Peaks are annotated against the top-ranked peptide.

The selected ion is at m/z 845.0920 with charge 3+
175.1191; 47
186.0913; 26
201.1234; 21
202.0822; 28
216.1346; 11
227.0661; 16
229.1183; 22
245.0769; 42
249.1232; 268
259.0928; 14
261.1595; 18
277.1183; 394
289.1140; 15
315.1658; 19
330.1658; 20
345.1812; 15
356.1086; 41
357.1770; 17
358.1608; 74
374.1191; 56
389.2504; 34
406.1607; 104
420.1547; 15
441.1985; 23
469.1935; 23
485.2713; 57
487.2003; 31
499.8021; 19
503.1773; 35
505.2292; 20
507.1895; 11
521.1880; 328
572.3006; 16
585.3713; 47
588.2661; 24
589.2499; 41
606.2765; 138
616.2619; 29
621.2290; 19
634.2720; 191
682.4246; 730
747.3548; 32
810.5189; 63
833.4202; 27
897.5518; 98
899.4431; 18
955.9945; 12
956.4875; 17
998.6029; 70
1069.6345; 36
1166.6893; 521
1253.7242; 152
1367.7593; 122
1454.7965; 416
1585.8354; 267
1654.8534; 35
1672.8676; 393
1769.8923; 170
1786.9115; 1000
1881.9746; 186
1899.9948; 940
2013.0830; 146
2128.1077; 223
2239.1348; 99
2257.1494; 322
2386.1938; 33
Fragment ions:
* 175.1191 = y1
* 201.1234 = int VT
* 202.0822 = int NS
* 216.1346 = int SK
* 227.0661 = int ED-H2O
* 229.1183 = int DI
* 245.0769 = int ED
* 249.1232 = a2
* 259.0928 = int EE
* 277.1183 = b2
* 289.1140 = int SNS
* 315.1658 = int INS
* 356.1086 = int EED-H2O
* 357.1770 = int SPAT
* 358.1608 = int EDI
* 374.1191 = int EED
* 389.2504 = y3
* 406.1607 = b3
* 420.1547 = int NSMS
* 485.2713 = int PATSK
* 487.2003 = int EEDI
* 499.8021 = y9²⁺
* 503.1773 = b4-H2O
* 521.1880 = b4
* 585.3713 = y5
* 606.2765 = a5
* 616.2619 = b5-H2O
* 634.2720 = b5
* 682.4246 = y6
* 747.3548 = b6
* 810.5189 = y7
* 897.5518 = y8
* 998.6029 = y9
* 1069.6345 = y10
* 1166.6893 = y11
* 1253.7242 = y12
* 1367.7593 = y13
* 1454.7965 = y14
* 1585.8354 = y15
* 1654.8534 = y16-H2O
* 1672.8676 = y16
* 1769.8923 = y17-NH3
* 1786.9115 = y17
* 1881.9746 = y18-H2O
* 1899.9948 = y18
* 2013.0830 = y19
* 2128.1077 = y20
* 2239.1348 = y21-H2O
* 2257.1494 = y21
* 2386.1938 = y22
Peptide matches:
1) FEEDIINSMSNSPATSKPPVTLR (confidence 0.99)
Modifications: none
Elemental formula: C109H177N29O38S
Monoisotopic mass: 2532.2530 Da
Backbone bonds with an ion: 20 of 22
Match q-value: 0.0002
From protein: Poly(rC)-binding protein 3 (Pcbp3, P57722)
Observed mass: 2532.254 Da

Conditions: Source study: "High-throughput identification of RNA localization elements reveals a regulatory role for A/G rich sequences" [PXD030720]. This one is from Mus musculus. Sample conditions: material: RNA pull-down eluate from differentiated neuronal cell lysate; extract: desthiobiotinylated RNA affinity purification. The digest was prepared with trypsin. The measurements were made on Q Exactive HF. The software merged each recognised isotope cluster into one peak at charge 1.